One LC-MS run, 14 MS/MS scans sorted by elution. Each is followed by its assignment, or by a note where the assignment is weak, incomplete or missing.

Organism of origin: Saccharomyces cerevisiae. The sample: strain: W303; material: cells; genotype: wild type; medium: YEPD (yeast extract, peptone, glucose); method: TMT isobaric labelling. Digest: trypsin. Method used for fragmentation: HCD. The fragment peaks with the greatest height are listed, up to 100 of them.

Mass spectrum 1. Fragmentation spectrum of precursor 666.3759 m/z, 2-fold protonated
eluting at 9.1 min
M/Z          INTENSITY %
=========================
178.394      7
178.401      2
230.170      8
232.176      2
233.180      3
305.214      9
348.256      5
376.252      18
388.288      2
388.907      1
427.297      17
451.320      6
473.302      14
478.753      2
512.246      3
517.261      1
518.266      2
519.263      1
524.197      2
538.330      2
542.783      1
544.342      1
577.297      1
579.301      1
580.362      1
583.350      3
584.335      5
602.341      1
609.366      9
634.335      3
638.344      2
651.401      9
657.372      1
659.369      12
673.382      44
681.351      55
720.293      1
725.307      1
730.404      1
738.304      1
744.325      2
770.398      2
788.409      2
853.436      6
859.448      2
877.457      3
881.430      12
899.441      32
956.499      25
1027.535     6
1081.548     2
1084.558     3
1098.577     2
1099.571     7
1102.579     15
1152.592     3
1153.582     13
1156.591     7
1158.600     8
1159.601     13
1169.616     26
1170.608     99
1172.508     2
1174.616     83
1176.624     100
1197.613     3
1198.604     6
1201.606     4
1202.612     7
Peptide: [+304.2071]-APADAEK[+304.2071] and a sodium ion in place of a proton (+21.982 Da), position not fixed by the fragments (highly likely, 90%)
Observed mass: 1330.737 Da
Peak labels:
305.214: intact tag
348.256: a1
376.252: b1
451.320: y1
473.302: b2
478.753: y6²⁺
544.342: b3
584.335: y2-H2O
602.341: y2
657.372: precursor-H2O²⁺
659.369: b4
673.382: y3
730.404: b5
770.398: y4-H2O
788.409: y4
853.436: a6
859.448: y5
881.430: b6
956.499: y6

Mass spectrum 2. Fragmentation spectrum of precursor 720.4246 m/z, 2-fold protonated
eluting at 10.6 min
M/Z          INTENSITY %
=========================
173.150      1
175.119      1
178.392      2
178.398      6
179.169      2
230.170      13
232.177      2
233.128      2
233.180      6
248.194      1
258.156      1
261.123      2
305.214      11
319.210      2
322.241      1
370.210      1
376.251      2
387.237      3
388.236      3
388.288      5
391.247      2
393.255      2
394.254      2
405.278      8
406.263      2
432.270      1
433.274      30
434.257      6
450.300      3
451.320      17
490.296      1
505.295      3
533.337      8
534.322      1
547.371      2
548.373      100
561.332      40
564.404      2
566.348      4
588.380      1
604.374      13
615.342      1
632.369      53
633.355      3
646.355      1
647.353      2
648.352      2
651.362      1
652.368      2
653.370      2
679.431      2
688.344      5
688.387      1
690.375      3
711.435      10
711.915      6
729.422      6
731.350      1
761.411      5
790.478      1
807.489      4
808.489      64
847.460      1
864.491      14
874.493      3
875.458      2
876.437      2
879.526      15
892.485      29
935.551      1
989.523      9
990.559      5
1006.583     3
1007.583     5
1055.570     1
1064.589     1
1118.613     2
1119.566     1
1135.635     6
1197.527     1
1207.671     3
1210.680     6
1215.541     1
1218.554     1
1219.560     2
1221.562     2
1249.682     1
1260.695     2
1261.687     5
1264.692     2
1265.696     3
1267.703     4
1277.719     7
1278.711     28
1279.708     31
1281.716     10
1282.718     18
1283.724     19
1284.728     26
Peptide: [+304.2071]-QQAPYPK[+304.2071] (highly likely, 85%)
Calculated mass: 1438.8429 Da; Error: -5.8 ppm; Observed mass: 1438.835 Da
Peak labels:
233.128: internal PY-CO
261.123: internal PY
305.214: intact tag
405.278: a1
433.274: b1
451.320: y1
533.337: a2
548.373: y2
561.332: b2
604.374: a3
615.342: b3-NH3
632.369: b3
711.435: y3
711.915: precursor-NH3²⁺
729.422: b4
790.478: y4-H2O
808.489: y4
864.491: a5
875.458: b5-NH3
879.526: y5
892.485: b5
990.559: y6-NH3
1007.583: y6

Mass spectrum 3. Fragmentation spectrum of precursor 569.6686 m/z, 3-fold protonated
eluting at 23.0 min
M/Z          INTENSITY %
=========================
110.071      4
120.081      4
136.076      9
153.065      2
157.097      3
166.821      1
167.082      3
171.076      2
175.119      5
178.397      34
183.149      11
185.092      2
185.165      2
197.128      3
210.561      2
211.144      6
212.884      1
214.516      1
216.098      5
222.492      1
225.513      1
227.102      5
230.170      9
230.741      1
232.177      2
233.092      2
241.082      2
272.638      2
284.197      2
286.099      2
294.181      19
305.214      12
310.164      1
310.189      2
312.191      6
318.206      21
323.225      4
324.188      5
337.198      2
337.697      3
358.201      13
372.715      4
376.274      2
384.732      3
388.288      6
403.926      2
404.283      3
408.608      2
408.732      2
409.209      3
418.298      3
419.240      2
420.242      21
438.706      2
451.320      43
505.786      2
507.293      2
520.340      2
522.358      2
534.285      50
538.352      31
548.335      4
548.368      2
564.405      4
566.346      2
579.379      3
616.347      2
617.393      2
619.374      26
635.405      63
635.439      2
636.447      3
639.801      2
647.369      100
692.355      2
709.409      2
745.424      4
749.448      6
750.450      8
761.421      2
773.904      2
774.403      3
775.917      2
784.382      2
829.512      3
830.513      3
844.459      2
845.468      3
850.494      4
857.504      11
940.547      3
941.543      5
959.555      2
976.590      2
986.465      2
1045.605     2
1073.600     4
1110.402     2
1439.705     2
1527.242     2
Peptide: [+304.2071]-N[+0.9840]NLPLTNPSK[+304.2071] (almost certain, 98%)
Calculated mass: 1705.9860 Da; Error: -1.2 ppm; Observed mass: 1705.984 Da
Peak labels:
157.097: internal PS-CO
167.082: internal PS-H2O
183.149: internal LP-CO
185.092: internal PS
211.144: internal LP
216.098: internal TN
294.181: internal PLT-H2O
305.214: intact tag
312.191: internal PLT
318.206: y3²⁺
420.242: b1
451.320: y1
520.340: y2-H2O
534.285: b2
538.352: y2
617.393: y3-H2O
619.374: a3
635.405: y3
647.369: b3
749.448: y4
829.512: a5
850.494: y5
857.504: b5
940.547: b6-H2O

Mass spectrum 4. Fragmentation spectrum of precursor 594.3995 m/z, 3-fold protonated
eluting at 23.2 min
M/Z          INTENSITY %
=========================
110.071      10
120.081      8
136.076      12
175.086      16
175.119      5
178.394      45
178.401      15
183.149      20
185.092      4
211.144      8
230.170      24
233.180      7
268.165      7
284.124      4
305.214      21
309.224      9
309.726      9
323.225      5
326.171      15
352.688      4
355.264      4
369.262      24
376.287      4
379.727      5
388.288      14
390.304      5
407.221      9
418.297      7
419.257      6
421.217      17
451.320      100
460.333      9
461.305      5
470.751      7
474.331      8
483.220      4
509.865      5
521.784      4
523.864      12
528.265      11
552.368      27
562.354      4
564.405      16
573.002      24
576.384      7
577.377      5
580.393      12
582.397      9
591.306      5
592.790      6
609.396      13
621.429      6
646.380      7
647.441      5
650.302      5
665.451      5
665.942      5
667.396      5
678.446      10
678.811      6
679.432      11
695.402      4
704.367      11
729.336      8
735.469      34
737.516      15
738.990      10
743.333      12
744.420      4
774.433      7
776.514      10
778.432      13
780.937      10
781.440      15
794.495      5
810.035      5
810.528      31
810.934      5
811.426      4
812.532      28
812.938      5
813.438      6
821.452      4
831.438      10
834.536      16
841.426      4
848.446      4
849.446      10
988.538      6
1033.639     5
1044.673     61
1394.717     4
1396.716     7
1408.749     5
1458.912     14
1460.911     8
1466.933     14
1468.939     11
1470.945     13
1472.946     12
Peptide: [+304.2071]-K[+304.2071]PLVGGGIK[+304.2071] (almost certain, 99%)
Calculated mass: 1780.1756 Da; Error: +0.6 ppm; Observed mass: 1780.177 Da; Cleavage: one end was not made by the enzyme
Peak labels:
305.214: intact tag
369.262: b1²⁺
451.320: y1
474.331: b3²⁺
523.864: b4²⁺
564.405: y2
609.396: b7²⁺
621.429: y3
665.942: b8²⁺
678.446: y4
735.469: y5
737.516: b1
834.536: y6
1044.673: y8

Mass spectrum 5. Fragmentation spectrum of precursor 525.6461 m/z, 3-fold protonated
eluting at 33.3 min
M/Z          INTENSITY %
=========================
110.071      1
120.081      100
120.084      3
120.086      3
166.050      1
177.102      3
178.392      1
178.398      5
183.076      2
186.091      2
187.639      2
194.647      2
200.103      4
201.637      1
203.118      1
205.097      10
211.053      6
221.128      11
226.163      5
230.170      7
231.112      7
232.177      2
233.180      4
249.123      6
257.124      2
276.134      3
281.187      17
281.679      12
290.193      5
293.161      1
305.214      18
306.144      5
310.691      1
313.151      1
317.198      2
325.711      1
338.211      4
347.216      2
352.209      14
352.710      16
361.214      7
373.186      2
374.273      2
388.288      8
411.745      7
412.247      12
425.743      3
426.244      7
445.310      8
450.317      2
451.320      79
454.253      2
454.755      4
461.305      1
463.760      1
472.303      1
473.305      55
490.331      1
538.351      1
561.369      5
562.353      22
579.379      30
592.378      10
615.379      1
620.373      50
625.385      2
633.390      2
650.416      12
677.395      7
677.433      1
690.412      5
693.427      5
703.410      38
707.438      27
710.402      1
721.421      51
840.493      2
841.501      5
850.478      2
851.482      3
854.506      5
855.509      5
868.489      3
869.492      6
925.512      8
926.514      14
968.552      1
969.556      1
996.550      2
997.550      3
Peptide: [+304.2071]-PAFTFGAQK[+304.2071] (almost certain, 99%)
Calculated mass: 1573.9114 Da; Error: +3.2 ppm; Observed mass: 1573.916 Da
Peak labels:
120.081: Imm-F
177.102: internal FG-CO
200.103: internal AQ
205.097: internal FG
221.128: internal FT-CO
226.163: y1²⁺
231.112: internal FT-H2O
249.123: internal FT
257.124: internal GAQ
276.134: internal FGA
281.679: y2-NH3²⁺
290.193: y2²⁺
305.214: intact tag
306.144: internal TFG
317.198: y3-NH3²⁺
325.711: y3²⁺
374.273: a1
445.310: a2
451.320: y1
473.305: b2
561.369: y2-H2O
562.353: y2-NH3
579.379: y2
592.378: a3
620.373: b3
633.390: y3-NH3
650.416: y3
690.412: y4-NH3
693.427: a4
703.410: b4-H2O
707.438: y4
721.421: b4
840.493: a5
850.478: b5-H2O
854.506: y5
855.509: y5 13C
868.489: b5
925.512: b6
968.552: a7
969.556: a7 13C
996.550: b7

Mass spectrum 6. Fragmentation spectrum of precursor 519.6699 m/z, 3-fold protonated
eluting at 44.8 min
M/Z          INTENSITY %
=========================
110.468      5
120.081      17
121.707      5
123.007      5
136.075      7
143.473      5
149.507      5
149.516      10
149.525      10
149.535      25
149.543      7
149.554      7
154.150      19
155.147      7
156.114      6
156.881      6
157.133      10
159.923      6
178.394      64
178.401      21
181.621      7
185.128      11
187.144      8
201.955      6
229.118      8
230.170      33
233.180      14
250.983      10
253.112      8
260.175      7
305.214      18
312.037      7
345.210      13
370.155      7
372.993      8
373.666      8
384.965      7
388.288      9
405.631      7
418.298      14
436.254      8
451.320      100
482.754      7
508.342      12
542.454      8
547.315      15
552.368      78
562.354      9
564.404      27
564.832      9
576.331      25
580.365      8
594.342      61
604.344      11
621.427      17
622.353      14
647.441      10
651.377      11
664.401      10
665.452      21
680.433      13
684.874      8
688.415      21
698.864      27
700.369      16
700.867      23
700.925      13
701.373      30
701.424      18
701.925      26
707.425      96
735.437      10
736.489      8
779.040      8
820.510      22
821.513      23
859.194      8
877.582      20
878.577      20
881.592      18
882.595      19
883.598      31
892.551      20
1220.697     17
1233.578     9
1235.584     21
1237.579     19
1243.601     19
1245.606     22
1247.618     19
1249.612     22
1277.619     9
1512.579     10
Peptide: [+304.2071]-TSTILALTK[+304.2071] selected as M+1 (almost certain, 99%)
Calculated mass: 1554.9842 Da; Observed mass: 1555.988 Da (M+1 peak)
Peak labels:
305.214: intact tag
451.320: y1
552.368: y2
576.331: b3-H2O
594.342: b3
647.441: y3-H2O
665.452: y3
707.425: b4
736.489: y4
820.510: b5
821.513: b5 13C

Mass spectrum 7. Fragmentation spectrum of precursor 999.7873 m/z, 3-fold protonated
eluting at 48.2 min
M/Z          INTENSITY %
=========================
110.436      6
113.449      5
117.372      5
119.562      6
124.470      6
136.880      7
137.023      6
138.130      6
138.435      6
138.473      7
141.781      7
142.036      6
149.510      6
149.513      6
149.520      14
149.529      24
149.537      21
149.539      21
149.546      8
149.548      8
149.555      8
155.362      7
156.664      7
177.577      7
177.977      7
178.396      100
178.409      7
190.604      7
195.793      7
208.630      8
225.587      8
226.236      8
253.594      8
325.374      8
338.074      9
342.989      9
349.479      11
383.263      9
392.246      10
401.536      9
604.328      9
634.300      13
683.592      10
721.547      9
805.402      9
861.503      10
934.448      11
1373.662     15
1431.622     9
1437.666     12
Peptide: [+304.2071]-SPDSNEFWEYPSPQQM[+15.9949]YNAMVR selected as M+1 (less likely, 30%); else [+304.2071]-SPDSNEFWEYPSPQQMYNAM[+15.9949]VR selected as M+1 (less likely, 25%)
Same sequence; the site is what is uncertain.
Observed mass: 2996.340 Da (M+1 peak)
Peak labels (first sequence):
392.246: b1
604.328: b3
805.402: b5
934.448: b6
1373.662: y12-CH4SO
1437.666: y12

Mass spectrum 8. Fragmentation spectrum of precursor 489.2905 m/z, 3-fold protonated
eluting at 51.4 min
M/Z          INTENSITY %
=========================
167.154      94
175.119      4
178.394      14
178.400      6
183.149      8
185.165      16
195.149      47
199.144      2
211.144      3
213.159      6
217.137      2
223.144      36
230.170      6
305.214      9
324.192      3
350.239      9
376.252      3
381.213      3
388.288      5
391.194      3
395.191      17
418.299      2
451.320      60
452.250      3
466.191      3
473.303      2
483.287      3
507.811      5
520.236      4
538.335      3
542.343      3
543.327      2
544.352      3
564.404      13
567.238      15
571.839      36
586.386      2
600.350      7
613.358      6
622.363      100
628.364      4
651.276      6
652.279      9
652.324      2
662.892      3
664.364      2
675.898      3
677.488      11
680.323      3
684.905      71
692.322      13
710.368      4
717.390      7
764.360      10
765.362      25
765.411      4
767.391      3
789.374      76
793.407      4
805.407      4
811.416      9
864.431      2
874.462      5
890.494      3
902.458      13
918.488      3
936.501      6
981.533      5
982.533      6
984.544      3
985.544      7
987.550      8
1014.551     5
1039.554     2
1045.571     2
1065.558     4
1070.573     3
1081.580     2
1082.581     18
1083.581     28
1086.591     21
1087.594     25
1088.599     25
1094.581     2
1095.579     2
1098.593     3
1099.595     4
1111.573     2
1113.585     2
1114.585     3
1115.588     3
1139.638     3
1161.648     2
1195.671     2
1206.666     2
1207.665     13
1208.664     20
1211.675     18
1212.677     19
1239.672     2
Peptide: no peptide assigned
Observed mass: 1464.850 Da

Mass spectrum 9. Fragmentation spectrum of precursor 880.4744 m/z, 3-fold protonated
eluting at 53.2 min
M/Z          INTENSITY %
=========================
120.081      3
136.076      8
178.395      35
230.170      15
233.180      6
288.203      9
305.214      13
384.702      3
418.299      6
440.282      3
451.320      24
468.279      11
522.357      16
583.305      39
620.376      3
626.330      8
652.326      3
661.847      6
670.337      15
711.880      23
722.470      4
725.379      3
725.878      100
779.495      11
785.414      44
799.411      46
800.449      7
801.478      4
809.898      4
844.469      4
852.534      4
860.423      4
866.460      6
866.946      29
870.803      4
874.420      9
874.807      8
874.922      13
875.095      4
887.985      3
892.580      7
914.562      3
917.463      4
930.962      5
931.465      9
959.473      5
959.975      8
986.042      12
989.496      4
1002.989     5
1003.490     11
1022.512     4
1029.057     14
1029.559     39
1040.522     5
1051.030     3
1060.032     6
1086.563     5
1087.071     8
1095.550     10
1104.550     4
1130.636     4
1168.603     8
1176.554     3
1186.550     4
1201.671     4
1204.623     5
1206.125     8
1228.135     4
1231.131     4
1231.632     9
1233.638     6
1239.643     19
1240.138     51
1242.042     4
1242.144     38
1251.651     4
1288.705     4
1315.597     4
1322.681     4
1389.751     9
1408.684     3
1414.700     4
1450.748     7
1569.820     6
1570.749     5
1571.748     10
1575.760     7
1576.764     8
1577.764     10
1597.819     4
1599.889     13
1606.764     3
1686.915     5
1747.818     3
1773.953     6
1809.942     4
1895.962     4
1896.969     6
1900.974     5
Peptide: [+304.2071]-YDSPVSSPITSASELGSIAK[+304.2071] plus a sodium ion in place of a proton (+21.982 Da), site not determined (highly likely, 90%)
Observed mass: 2638.401 Da
Peak labels:
136.076: Imm-Y
305.214: intact tag
440.282: a1
451.320: y1
468.279: b1
522.357: y2
583.305: b2
652.326: b3-H2O
670.337: b3
722.470: y4
779.495: y5
800.449: y13²⁺
866.460: b5
892.580: y6
1022.512: b7-H2O
1029.057: y18²⁺
1040.522: b7
1086.563: y19²⁺
1087.071: y19²⁺ 13C
1130.636: y8
1201.671: y9
1288.705: y10
1389.751: y11
1599.889: y13
1686.915: y14
1747.818: b14
1773.953: y15

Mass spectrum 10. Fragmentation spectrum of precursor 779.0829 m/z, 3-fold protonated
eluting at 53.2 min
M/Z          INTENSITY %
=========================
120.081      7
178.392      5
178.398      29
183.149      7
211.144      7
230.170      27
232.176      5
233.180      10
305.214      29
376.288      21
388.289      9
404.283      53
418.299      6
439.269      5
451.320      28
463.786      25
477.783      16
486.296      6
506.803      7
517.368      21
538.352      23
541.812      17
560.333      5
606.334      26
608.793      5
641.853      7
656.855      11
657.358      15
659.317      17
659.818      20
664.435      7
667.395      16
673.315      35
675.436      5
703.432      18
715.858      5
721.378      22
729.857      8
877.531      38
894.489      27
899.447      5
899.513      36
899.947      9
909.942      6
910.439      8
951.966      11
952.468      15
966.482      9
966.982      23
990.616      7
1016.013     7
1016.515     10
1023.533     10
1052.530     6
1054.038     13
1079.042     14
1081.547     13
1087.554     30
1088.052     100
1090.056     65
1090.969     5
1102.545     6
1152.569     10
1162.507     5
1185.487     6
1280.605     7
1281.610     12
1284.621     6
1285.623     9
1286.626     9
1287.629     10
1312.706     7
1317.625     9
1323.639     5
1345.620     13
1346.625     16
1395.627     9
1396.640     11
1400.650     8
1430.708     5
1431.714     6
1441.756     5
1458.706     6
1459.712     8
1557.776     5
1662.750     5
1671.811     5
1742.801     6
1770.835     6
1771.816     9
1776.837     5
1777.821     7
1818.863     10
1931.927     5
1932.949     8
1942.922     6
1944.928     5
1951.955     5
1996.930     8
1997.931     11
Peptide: none found
Observed mass: 2334.227 Da

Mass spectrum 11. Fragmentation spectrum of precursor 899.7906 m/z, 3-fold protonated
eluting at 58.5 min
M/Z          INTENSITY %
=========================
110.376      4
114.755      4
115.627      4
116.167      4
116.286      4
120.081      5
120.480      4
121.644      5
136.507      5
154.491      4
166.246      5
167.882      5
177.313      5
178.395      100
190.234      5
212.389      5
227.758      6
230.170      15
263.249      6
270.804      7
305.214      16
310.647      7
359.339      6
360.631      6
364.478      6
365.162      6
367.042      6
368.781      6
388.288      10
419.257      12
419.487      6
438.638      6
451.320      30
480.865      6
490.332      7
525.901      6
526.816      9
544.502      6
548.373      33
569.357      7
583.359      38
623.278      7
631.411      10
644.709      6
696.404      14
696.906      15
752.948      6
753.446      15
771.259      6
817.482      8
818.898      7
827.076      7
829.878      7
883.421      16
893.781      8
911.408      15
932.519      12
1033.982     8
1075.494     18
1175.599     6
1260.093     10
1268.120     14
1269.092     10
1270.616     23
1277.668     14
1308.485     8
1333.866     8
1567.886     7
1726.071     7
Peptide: [+304.2071]-NVLWDENNMSEYLTNPK[+304.2071] with a sodium ion in place of a proton (+21.982 Da); the site is not settled (highly likely, 90%)
Observed mass: 2696.350 Da
Peak labels:
305.214: intact tag
419.257: b1
451.320: y1
490.332: a2
548.373: y2
631.411: b3
817.482: b4
818.898: y11²⁺
883.421: y12²⁺
893.781: precursor-H2O³⁺
932.519: b5
1033.982: y14²⁺
1175.599: b7
1277.668: y8

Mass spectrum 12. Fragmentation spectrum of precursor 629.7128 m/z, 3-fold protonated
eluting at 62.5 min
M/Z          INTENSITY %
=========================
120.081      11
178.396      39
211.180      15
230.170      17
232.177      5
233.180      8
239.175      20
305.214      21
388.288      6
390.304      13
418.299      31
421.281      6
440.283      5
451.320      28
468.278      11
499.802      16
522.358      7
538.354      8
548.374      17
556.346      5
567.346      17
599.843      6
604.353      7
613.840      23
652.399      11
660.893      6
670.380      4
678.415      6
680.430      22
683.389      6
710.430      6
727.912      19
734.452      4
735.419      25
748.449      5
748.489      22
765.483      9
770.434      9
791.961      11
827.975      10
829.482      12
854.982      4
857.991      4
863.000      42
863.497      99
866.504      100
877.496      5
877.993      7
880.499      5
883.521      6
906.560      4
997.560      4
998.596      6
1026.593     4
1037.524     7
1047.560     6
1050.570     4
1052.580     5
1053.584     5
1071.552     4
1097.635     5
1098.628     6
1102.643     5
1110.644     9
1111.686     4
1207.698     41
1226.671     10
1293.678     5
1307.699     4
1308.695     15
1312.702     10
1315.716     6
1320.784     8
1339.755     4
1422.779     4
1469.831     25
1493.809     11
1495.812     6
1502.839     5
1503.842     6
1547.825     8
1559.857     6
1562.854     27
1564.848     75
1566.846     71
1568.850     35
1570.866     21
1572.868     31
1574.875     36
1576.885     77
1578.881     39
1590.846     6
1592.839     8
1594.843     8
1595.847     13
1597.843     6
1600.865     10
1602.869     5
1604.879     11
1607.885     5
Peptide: [+304.2071]-LPYVLNAEIPK[+304.2071] with a sodium ion in place of a proton (+21.982 Da); the site is not settled (more likely than not, 75%)
Observed mass: 1886.117 Da
Peak labels:
305.214: intact tag
390.304: a1
418.299: b1
451.320: y1
548.374: y2
678.415: b3
735.419: y10²⁺
883.521: y5
997.560: y6
1110.644: y7
1226.671: b8
1339.755: b9
1469.831: y10

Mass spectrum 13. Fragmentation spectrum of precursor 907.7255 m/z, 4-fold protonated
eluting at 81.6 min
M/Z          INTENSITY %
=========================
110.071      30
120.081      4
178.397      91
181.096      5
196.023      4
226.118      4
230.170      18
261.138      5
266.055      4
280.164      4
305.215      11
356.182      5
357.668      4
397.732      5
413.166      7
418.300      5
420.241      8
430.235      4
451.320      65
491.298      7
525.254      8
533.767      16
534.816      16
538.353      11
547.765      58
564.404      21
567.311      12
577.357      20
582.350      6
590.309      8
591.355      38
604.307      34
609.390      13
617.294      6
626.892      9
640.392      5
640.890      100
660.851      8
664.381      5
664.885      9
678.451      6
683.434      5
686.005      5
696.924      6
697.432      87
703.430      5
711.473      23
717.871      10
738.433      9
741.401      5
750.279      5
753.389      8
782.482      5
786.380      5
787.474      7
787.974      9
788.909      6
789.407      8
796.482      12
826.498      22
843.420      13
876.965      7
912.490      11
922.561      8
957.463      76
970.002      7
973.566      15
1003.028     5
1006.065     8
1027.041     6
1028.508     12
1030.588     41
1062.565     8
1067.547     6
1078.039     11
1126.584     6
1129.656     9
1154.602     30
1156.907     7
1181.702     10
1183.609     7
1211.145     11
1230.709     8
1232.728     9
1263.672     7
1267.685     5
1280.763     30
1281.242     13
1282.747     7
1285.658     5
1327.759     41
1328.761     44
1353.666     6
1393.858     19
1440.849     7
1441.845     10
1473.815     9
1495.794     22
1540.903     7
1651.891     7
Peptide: no reliable match
Observed mass: 3626.873 Da

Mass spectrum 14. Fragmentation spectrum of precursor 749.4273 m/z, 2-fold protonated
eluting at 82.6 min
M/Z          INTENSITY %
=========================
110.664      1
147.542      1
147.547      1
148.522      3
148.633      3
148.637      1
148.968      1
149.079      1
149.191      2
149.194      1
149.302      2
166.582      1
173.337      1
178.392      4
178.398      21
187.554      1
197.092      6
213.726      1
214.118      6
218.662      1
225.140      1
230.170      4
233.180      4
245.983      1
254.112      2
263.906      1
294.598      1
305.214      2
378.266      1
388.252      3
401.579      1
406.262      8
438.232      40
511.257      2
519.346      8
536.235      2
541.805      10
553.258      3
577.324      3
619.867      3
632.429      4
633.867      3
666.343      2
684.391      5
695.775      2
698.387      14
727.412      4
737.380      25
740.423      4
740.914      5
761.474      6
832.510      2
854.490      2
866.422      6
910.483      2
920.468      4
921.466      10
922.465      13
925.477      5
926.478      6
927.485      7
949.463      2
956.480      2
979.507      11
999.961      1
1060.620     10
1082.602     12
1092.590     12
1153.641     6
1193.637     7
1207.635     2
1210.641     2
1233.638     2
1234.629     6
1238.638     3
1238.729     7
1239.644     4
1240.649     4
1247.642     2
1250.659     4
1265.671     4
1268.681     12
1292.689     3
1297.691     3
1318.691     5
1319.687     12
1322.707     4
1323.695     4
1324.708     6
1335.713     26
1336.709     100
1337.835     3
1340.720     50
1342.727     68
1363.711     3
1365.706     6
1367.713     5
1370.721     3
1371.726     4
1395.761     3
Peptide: [+304.2071]-TIIEAGLLYSN (less likely, 30%)
Observed mass: 1496.840 Da
Peak labels:
305.214: intact tag
378.266: a1
406.262: b1
519.346: b2
632.429: b3
666.343: y6
737.380: y7
740.423: precursor-H2O²⁺
740.914: precursor-NH3²⁺
761.474: b4
832.510: b5
866.422: y8
979.507: y9
1092.590: y10